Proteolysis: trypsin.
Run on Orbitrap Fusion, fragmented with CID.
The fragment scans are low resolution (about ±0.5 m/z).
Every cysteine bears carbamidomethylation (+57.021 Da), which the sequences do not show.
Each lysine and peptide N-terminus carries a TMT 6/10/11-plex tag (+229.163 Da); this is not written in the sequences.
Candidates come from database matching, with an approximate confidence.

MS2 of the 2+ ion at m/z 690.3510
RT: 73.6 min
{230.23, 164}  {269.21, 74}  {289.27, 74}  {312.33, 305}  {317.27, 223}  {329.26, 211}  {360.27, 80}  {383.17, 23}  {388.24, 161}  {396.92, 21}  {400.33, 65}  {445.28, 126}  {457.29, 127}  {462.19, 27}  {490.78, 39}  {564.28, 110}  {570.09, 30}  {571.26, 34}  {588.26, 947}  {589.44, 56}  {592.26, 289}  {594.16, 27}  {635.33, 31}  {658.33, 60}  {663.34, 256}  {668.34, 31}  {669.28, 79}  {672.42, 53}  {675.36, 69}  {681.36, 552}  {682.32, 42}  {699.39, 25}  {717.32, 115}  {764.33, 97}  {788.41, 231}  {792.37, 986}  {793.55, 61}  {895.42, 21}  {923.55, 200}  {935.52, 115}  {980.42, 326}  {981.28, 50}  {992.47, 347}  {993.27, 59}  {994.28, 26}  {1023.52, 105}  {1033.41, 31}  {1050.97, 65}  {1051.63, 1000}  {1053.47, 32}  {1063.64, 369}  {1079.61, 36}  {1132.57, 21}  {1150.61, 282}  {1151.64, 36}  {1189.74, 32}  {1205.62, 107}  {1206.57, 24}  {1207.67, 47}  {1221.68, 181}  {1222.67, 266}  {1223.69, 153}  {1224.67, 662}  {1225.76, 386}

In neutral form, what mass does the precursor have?
From (m/z − 1.00728) × 2 we get 1378.687 Da.

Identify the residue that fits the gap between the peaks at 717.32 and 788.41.
A difference of 71.09 is observed; it matches alanine (A), residue mass 71.04.

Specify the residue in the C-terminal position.
Arginine (R)

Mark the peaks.
a1 at 289.27, b1 at 317.27, y3 at 329.26, a2 at 360.27, y4-NH3 at 383.17, b2 at 388.24, y4 at 400.33, b3 at 445.28, y5 at 457.29, a4 at 564.28, y6-NH3 at 571.26, y6 at 588.26, y6 iso1 at 589.44, b4 at 592.26, a5 at 635.33, b5 at 663.34, precursor-H2O²⁺ at 681.36, y7-H2O at 699.39, y7 at 717.32, y8 at 788.41, b6 at 792.37, b6 iso1 at 793.55, b7 at 923.55, y9 at 935.52, b8 at 980.42, b8 iso1 at 981.28, y10 at 992.47, a9 at 1023.52, b9-H2O at 1033.41, b9 at 1051.63, y11 at 1063.64, b11 at 1205.62, b11 iso1 at 1206.57

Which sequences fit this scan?
SAGFAEMGAPGR 99%